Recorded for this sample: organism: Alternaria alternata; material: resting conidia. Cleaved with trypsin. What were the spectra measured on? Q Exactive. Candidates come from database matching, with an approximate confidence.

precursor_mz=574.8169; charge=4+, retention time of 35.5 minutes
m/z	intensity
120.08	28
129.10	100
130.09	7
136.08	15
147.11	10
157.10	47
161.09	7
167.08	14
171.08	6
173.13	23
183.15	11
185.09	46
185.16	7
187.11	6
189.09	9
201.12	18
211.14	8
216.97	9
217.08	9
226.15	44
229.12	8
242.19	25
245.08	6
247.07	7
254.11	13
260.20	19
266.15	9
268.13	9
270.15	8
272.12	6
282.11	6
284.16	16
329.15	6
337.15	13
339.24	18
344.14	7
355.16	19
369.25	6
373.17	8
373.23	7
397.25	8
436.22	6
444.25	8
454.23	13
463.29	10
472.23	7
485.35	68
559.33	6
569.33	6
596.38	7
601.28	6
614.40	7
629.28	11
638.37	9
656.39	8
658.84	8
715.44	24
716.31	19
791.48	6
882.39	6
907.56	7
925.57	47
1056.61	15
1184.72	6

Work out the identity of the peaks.
y1-18 (129.10), y4 (485.35), a2 (157.10), y8 (925.57), b2 (185.09), internal PK (226.15), y2-18 (242.19), y6 (715.44), internal TV-28 (173.13), y2 (260.20), b7 (716.31), b4-18 (355.16), internal TV (201.12), internal PKL (339.24), internal PSV (284.16), y9 (1056.61), b2-18 (167.08), b3-18 (254.11), b5-18 (454.23), internal PSTVED (629.28), internal PL-28 (183.15), y1 (147.11), y8^2+ (463.29), internal PSV-18 (266.15), internal ST (189.09), internal ED-28 (217.08), internal VE (229.12), internal PSVL (397.25), internal PL (211.14), b4 (373.17), internal VED (344.14), internal LKM (373.23), y5-18 (596.38), y1-17 (130.09), internal ST-28 (161.09), y8-18 (907.56), y5 (614.40), internal SV (187.11), b3 (272.12), internal ED (245.08), internal ST-18 (171.08), y10 (1184.72), b6 (601.28), b9-18 (882.39)

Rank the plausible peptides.
SPSTVEDPSVLKMPLTEPKLK
Estimated probability: 99%